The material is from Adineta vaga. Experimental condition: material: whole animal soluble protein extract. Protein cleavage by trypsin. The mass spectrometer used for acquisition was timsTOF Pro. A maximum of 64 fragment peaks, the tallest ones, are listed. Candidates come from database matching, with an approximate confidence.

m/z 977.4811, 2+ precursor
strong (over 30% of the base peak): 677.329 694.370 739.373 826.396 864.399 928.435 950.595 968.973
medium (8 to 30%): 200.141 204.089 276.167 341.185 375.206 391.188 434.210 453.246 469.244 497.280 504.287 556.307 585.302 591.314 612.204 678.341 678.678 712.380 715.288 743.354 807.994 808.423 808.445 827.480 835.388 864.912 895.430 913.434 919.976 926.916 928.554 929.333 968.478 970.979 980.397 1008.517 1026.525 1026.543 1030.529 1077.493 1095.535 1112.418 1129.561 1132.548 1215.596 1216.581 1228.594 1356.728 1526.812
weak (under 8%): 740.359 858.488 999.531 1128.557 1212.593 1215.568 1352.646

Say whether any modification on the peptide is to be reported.
No, none.

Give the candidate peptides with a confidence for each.
LINSSSHSSISYSSLDTR
Confidence: 0.99

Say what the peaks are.
276.167 [y2]; 391.188 [y3]; 497.280 [b5-H2O]; 504.287 [y4]; 591.314 [y5]; 678.341 [y6]; 739.373 [b7]; 826.396 [b8]; 864.399 [y16++]; 895.430 [b9-H2O]; 913.434 [b9]; 928.435 [y8]; 968.478 [prec-H2O++]; 968.973 [prec-NH3++]; 1008.517 [b10-H2O]; 1026.525 [b10]; 1095.535 [b11-H2O]; 1128.557 [y10]; 1215.596 [y11]; 1352.646 [y12]

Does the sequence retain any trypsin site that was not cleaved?
Zero missed sites.

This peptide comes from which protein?
Nucleolar 27S pre-rRNA processing Urb2/Npa2 C-terminal domain-containing protein (IZO911_LOCUS9483, A0A813W993, Adineta steineri), residues 851 to 868 (shared; other genes: 6).